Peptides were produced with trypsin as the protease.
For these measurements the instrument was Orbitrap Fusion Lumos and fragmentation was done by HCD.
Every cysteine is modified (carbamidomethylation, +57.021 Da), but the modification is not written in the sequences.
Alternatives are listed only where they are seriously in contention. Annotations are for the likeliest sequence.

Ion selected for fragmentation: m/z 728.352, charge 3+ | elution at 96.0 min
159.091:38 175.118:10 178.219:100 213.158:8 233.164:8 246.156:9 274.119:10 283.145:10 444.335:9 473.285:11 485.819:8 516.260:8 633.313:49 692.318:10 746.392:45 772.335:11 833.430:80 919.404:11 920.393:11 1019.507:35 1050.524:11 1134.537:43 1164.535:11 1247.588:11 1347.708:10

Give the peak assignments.
159.09: imm(W)
175.12: y1
246.16: y2
274.12: int WS
473.29: y4
633.31: y5
746.39: y6
772.34: b6-NH3
833.43: y7
919.40: b7-NH3
1019.51: y8
1134.54: y9
1164.54: b9

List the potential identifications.
QSK[GG]MAEFLDWSLCNLAR - 0.99

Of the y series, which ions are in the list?
y1, y2, y4, y5, y6, y7, y8 and y9.